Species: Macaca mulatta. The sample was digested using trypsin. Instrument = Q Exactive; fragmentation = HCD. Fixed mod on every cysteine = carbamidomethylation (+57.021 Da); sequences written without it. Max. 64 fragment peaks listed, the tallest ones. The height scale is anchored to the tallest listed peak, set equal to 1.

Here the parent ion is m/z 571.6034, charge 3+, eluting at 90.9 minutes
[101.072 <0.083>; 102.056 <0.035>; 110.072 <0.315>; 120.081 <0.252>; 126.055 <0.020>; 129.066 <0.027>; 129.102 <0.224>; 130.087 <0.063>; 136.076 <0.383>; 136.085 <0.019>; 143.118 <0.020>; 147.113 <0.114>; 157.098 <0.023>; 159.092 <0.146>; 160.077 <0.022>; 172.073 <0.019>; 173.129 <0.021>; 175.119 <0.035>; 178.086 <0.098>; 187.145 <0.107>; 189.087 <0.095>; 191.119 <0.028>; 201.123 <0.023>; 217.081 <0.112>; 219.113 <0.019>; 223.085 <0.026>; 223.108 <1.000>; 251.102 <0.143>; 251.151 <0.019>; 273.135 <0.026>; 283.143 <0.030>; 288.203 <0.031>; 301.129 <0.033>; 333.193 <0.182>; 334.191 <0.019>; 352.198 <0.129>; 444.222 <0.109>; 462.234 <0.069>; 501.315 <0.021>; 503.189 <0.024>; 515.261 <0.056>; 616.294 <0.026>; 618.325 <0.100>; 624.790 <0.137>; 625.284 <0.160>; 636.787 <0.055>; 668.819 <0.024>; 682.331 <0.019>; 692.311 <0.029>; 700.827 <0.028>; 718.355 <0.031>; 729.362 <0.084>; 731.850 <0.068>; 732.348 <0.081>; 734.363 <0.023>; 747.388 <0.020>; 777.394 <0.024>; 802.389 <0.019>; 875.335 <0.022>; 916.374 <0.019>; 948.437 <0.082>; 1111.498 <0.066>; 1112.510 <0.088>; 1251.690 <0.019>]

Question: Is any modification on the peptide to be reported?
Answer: None to report.

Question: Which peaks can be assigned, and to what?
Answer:
y1+ +K 147.11
y2+ +W 333.19
y3+ +E 462.23
y5+ +GV 618.33
y8+ +SDQ 948.44
y9+ +Y 1111.50
y10++ +H 624.79
y12++ +TI 731.85
b2+ +SY 251.10
y1-H2O+ 129.10
y1-NH3+ 130.09
y3-H2O+ 444.22
y6-NH3+ 729.36
a2+ 223.11
internal GV 157.10
internal IH 251.15
internal HY-CO 273.14
internal HY 301.13
internal TIH 352.20
internal HYSD 503.19
internal YTIH 515.26
immonium Q 101.07
immonium E 102.06
immonium H 110.07
immonium Y 136.08
immonium W 159.09
y12++ isotope 732.35
y9+ isotope 1112.51

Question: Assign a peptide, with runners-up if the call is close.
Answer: SYTIHYSDQGVEWK (very high)

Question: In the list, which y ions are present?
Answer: y1, y2, y3, y5, y8, y9, y10 and y12.

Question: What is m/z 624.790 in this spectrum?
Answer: Ion y10++ is the peak at m/z 624.790: the last 10 residues (HYSDQGVEWK), charge 2+.

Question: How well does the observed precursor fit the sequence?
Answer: The error is +2.4 ppm, given a calculated m/z of 571.6020.

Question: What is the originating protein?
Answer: Coagulation factor V (EGK_01948, G7MFA4), residues 2123 to 2136; the same sequence is also encoded elsewhere (other genes: 1).